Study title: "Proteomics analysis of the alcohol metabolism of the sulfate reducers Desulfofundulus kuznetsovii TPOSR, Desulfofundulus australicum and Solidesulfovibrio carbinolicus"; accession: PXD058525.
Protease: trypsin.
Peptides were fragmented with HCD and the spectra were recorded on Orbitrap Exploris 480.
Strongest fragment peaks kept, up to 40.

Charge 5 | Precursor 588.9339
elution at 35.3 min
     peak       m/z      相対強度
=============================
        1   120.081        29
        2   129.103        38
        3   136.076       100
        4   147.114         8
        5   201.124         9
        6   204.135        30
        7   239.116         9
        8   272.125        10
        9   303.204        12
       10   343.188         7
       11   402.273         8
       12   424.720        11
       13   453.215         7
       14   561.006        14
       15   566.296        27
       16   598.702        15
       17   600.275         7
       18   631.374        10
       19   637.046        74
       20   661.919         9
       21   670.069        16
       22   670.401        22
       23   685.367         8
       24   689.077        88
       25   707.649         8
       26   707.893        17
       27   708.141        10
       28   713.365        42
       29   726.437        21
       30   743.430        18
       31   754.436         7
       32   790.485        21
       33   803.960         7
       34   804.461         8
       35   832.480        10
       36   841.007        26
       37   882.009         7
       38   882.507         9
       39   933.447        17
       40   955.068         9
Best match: ITHVDFYGVDLTKEIQVRVPVEVVGK
Confidence: 99%
Alternatives: n/a
Modified residues: none
Matched intensity: 84%
From protein: Large ribosomal subunit protein bL25 (rplY, A0A4P6HIM1)
Protein positions: 92-117
Measured neutral mass: 2939.633 Da
Assigned peaks: 120.081 imm. F | 129.103 y1-H2O+ | 136.076 imm. Y | 147.114 y1+ | 204.135 y2+ | 239.116 TH internal | 272.125 GVD internal | 303.204 y3+ | 402.273 y4+ | 453.215 THVD internal | 561.006 y15+++ | 566.296 b5+ | 598.702 y16+++ | 637.046 y17+++ | 661.919 y12++ | 670.069 y18+++ | 670.401 y18+++ isotope | 685.367 a6+ | 689.077 y19+++ | 713.365 b6+ | 726.437 y13++ | 743.430 y20+++ | 790.485 y14++ | 841.007 y15++ | 933.447 b8+ | 955.068 y17++